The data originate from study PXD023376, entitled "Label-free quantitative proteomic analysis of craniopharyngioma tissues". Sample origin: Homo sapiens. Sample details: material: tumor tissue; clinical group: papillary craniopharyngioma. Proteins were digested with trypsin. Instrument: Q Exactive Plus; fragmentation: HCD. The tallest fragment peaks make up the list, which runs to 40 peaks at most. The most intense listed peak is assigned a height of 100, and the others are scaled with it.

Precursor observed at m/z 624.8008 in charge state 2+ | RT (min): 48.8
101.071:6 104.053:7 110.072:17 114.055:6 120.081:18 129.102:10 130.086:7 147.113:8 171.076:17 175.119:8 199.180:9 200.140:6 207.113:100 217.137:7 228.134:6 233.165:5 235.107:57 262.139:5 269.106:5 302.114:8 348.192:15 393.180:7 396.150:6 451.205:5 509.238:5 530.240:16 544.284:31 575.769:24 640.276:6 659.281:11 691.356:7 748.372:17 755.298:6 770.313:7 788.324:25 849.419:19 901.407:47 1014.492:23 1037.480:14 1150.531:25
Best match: SFILEEHMDK (confident)
Modifications: none; Molecular formula: C55H85N13O18S; Calculated monoisotopic mass: 1247.5856 Da; Precursor error: +1.1 ppm; Backbone bonds with an ion: 8 of 9; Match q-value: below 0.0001; Organism: Homo sapiens; Order taken from the database: S1-F2
Peak identities: y1 at 147.113, y2 at 262.139, y3 at 393.180, y4 at 530.240, y5 at 659.281, y6 at 788.324, y7 at 901.407, y7^2 at 451.205, y8 at 1014.492, b2 at 235.107, b3 at 348.192, y1-H2O at 129.102, y1-NH3 at 130.086, y6-H2O at 770.313, a2 at 207.113, internal-HM at 269.106, internal-EEH at 396.150, internal-LEEH at 509.238, imm(M) at 104.053, imm(H) at 110.072, imm(F) at 120.081